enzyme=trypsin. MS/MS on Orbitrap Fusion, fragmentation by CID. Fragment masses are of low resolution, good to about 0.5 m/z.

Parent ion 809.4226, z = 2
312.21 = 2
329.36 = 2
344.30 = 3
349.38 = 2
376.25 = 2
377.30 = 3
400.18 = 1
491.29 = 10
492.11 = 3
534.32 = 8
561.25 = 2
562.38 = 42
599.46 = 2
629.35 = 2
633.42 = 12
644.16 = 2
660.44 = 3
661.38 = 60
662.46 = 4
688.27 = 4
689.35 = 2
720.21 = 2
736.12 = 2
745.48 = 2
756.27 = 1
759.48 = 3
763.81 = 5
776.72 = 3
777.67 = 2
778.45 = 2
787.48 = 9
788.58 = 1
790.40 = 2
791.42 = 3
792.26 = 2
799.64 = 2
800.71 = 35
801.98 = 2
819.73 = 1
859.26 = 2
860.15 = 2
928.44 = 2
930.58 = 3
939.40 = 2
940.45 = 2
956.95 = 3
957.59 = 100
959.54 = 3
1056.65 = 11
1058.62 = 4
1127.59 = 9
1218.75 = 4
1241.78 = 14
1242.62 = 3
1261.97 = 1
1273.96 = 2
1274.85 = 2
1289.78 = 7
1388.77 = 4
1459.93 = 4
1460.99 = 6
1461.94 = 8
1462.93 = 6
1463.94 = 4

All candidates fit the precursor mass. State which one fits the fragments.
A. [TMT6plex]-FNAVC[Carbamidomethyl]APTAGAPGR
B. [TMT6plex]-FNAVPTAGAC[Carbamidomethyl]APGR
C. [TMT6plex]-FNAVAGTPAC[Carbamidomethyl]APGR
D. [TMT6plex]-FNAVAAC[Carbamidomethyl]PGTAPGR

It's B: [TMT6plex]-FNAVPTAGAC[Carbamidomethyl]APGR. Matches (b and y ions) = 13 for A, 19 for B, 13 for C and 12 for D.

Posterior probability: 99%
Peaks accounted for: 349.38 a1; 377.30 b1; 491.29 b2; 492.11 b2 13C; 534.32 a3; 562.38 b3; 633.42 a4; 661.38 b4; 662.46 b4 13C; 688.27 y7; 689.35 y7 13C; 759.48 y8; 800.71 prec-H2O^2+; 930.58 b7; 939.40 y10-H2O; 957.59 y10; 959.54 a8; 1056.65 y11; 1058.62 b9; 1127.59 y12; 1218.75 b10; 1241.78 y13; 1242.62 y13 13C; 1289.78 b11